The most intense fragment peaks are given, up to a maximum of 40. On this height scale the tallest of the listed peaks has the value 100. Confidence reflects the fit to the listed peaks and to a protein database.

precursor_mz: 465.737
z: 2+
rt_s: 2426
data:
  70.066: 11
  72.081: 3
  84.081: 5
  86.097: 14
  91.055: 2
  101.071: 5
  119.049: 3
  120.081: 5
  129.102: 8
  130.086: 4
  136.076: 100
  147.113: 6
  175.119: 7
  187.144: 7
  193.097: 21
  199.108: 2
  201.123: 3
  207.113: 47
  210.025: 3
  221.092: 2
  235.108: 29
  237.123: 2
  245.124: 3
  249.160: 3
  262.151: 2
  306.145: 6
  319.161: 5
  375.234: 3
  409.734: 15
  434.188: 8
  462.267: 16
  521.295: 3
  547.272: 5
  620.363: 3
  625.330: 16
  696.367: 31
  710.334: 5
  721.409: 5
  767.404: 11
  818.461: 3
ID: YAAYSISR
Estimated confidence: very high
Cleavages seen: 7 of 7; Measured neutral mass: 929.459 Da; Order not fixed by the main ion series: none
Annotated peaks: 86.097 -> immonium L/I, 136.076 -> immonium Y, 175.119 -> y1, 201.123 -> internal SI, 207.113 -> a2, 235.108 -> b2, 245.124 -> y2-NH3, 262.151 -> y2, 306.145 -> b3, 375.234 -> y3, 462.267 -> y4, 625.330 -> y5, 696.367 -> y6, 767.404 -> y7

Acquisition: organism=Segatella baroniae B14. The sample: strain: B14; material: cells; medium: M2-B. The protease used was trypsin. The measurements used Q Exactive HF as the mass spectrometer and HCD for fragmentation.